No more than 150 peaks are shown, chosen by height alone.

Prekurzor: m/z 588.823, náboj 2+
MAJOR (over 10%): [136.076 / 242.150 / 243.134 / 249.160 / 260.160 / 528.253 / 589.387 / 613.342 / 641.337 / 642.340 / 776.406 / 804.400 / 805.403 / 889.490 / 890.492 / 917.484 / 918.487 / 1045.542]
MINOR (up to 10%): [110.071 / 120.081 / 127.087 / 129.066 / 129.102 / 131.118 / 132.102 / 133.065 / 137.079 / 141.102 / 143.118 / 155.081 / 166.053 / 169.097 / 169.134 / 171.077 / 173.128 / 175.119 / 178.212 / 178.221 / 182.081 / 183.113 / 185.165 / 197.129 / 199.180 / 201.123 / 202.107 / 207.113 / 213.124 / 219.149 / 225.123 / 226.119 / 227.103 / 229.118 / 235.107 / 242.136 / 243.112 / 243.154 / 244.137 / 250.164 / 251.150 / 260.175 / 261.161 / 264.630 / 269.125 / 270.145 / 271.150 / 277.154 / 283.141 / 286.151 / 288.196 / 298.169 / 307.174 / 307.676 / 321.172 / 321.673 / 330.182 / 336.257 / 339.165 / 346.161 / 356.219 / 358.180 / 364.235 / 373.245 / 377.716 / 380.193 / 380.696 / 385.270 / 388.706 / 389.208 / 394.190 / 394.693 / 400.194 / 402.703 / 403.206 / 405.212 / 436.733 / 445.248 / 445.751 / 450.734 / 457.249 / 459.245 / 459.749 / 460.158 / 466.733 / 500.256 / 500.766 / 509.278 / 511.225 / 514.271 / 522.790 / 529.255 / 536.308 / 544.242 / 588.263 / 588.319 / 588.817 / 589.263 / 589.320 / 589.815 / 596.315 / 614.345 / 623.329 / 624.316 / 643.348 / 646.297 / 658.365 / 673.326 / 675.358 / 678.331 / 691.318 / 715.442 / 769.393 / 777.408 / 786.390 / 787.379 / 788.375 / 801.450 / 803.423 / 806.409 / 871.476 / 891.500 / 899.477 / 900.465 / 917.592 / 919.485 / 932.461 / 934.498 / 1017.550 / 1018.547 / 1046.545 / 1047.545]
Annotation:
132.102	y1
260.160	y2
373.245	y3
536.308	y4
286.151	b2
400.194	b3
528.253	b4
264.630	b4 2+
641.337	b5
321.172	b5 2+
804.400	b6
402.703	b6 2+
917.484	b7
459.245	b7 2+
1045.542	b8
242.150	y2-H2O
243.134	y2-NH3
356.219	y3-NH3
269.125	b2-NH3
511.225	b4-NH3
623.329	b5-H2O
624.316	b5-NH3
786.390	b6-H2O
787.379	b6-NH3
394.190	b6-NH3 2+
899.477	b7-H2O
900.465	b7-NH3
450.734	b7-NH3 2+
514.271	b8-H2O 2+
500.256	a4
613.342	a5
776.406	a6
889.490	a7
1017.550	a8
249.160	int(IY-CO)
271.150	int(RN)
277.154	int(IY)
405.212	int(QIY)
136.076	Imm-Y
137.079	Imm-Y isotope
243.154	y2-H2O isotope
244.137	y2-NH3 isotope
250.164	int(IY-CO) isotope
261.161	y2 isotope
321.673	b5 2+ isotope
394.693	b6-NH3 2+ isotope
403.206	b6 2+ isotope
459.749	b7 2+ isotope
529.255	b4 isotope
614.345	a5 isotope
642.340	b5 isotope
643.348	b5 2nd isotope
777.408	a6 isotope
788.375	b6-NH3 isotope
805.403	b6 isotope
806.409	b6 2nd isotope
890.492	a7 isotope
891.500	a7 2nd isotope
918.487	b7 isotope
919.485	b7 2nd isotope
1018.547	a8 isotope
1046.545	b8 isotope
1047.545	b8 2nd isotope
Rank 1: ERNQIYIQL
How sure: 0.99
Also possible: n/a
Formula: C52H85N15O16
Calculated mass: 1175.6299 Da
Bonds covered: 7 of 8
Precursor neutral mass: 1175.631 Da
Order taken from the database: E1-R2

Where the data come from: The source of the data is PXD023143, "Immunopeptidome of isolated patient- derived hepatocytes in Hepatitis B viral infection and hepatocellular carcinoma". Biological source: Homo sapiens. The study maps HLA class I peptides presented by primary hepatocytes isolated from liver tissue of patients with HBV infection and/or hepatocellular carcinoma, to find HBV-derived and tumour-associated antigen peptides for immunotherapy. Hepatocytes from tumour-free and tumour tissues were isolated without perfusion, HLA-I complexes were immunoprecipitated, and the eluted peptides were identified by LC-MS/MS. Enzyme field: none; sample not digested. Instrument = Orbitrap Fusion Lumos; fragmentation = HCD.